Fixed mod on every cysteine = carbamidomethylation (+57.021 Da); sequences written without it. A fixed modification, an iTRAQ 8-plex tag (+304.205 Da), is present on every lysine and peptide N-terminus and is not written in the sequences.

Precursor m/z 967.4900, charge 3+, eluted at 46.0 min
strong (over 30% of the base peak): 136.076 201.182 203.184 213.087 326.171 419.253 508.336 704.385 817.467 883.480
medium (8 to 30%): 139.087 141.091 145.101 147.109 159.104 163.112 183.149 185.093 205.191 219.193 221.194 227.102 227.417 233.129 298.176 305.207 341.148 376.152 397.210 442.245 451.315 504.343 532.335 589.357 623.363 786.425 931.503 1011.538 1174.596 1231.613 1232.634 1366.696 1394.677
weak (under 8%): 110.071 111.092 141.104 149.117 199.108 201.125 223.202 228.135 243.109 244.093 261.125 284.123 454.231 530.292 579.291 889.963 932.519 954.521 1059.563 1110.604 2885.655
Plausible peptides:
1) NIGDINQDGYPDIAVGAPYDGK, 0.90
Modified residues: only the fixed ones
Molecular formula: C114[13C]14H198N32[15N]2O42
Precursor error: -11.4 ppm
Explained intensity: 59%
Precursor neutral mass: 2899.448 Da
Residues whose order the peaks leave open: P11-A14
Peak annotations:
mz,ion
451.315,y1
508.336,y2
623.363,y3
786.425,y4
883.480,y5
442.245,y5(2+)
954.521,y6
1011.538,y7
1110.604,y8
419.253,b1
532.335,b2
589.357,b3
704.385,b4
817.467,b5
931.503,b6
1059.563,b7
1174.596,b8
1231.613,b9
1394.677,b10
504.343,a2
185.093,int PD-CO
213.087,int PD
228.135,int IN
243.109,int NQ
244.093,int QD
326.171,int PDI
136.076,imm Y

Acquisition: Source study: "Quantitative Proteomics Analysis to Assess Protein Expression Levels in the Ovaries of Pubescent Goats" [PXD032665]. The sample under study is from Capra hircus. Sample conditions: strain: Anhui white goat; material: ovary; itraq mix: prepubertal and pubertal ovaries. Digestion protease: trypsin. Tandem mass spectra were obtained on Q Exactive HF.